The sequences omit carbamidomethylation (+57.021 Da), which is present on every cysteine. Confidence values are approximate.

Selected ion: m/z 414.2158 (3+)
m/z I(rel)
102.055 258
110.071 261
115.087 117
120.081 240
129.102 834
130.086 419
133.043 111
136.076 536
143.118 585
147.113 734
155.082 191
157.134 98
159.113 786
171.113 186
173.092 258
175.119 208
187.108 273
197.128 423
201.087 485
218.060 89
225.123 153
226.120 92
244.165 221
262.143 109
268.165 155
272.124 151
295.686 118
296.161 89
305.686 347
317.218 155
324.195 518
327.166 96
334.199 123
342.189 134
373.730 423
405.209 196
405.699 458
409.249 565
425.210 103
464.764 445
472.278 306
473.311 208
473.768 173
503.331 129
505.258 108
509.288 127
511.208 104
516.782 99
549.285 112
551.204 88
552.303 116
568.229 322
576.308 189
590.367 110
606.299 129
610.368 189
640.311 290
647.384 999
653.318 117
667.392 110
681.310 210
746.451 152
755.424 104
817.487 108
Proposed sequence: RGQYTYPLDK (confidence 99%)
Mods: none
Theoretical neutral mass: 1239.6248 Da
Mass error: +0.6 ppm
Bond coverage: 6 of 9
Stretches of unproven order: R1-Q3, P7-L8
Ions assigned:
129.102 y1-H2O
130.086 y1-NH3
136.076 imm. Y
147.113 y1
262.143 y2
342.189 b3
472.278 y4
505.258 b4
606.299 b5

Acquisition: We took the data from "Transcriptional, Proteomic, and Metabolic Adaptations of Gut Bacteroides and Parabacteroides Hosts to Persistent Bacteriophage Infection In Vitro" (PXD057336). The study asks how gut Bacteroides and Parabacteroides hosts adapt to persistent phage infection (crAss-like and other phages), allowing phage and host to coexist. Four phage-host pairs were serially co-cultured with phage, or without phage as controls, for 5 days in FAB medium, with 4 biological replicates each. Cell pellets and culture supernatants were collected at mid-log phase on day 5 for proteomics. Digested with trypsin. MS2 spectra: HCD, acquired on Orbitrap Exploris 480.